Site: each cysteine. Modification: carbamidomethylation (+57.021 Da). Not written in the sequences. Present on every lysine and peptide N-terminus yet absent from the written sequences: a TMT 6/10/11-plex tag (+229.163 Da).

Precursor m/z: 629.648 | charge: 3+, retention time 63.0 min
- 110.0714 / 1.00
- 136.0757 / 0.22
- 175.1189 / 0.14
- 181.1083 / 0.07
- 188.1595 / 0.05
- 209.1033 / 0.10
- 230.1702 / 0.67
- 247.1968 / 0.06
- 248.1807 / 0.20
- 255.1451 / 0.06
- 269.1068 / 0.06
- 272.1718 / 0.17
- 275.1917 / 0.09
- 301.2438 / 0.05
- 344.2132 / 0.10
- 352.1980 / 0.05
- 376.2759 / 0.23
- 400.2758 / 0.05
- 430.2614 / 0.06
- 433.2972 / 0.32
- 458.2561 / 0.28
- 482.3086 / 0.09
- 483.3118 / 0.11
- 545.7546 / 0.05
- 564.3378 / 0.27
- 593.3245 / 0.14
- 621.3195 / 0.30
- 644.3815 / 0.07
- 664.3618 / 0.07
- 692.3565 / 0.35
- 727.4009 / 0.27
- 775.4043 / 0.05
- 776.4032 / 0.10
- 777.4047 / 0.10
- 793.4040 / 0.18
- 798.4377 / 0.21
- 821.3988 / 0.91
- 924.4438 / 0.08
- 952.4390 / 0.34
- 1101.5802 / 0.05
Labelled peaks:
imm. H 110.07
imm. Y 136.08
internal-HA-CO 181.11
internal-HA 209.10
whole tag 230.17
internal-MH 269.11
b1 344.21
y1 376.28
a2 430.26
y2 433.30
b2 458.26
y3 564.34
a3 593.32
b3 621.32
a4 664.36
b4 692.36
y4 727.40
a5 793.40
y5 798.44
b5 821.40
a6 924.44
b6 952.44
Hits:
#1 NNYAEMHAYMGK	almost certain
Elemental formula: C77[13C]8H129N19[15N]2O23S2
Backbone bonds with an ion: 11 of 11
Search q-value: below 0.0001
Protein match: Glutamate receptor ionotropic, NMDA 2B (Grin2b, Q01097)
Observed mass: 1885.922 Da

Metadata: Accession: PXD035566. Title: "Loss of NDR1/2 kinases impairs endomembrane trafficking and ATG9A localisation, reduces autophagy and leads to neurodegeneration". Organism: Mus musculus. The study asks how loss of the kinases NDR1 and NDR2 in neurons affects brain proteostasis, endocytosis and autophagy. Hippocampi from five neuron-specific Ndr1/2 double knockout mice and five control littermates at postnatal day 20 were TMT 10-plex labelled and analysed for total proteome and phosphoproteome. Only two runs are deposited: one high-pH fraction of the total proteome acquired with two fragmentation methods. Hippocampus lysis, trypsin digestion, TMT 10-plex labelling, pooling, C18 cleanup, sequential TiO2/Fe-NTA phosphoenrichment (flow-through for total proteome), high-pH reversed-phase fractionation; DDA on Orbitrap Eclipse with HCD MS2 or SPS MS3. Conditions of this sample: strain: C57BL/6J background; material: hippocampus; time: postnatal day 20; extract: total proteome (phospho-enrichment flow-through), high-pH reversed-phase fraction; tmt mix: 5 control and 5 Ndr1/2 double knockout hippocampi; fraction: high-pH fraction 4. The enzyme used for digestion was trypsin. Fragment spectra were generated by HCD and measured on Orbitrap Eclipse.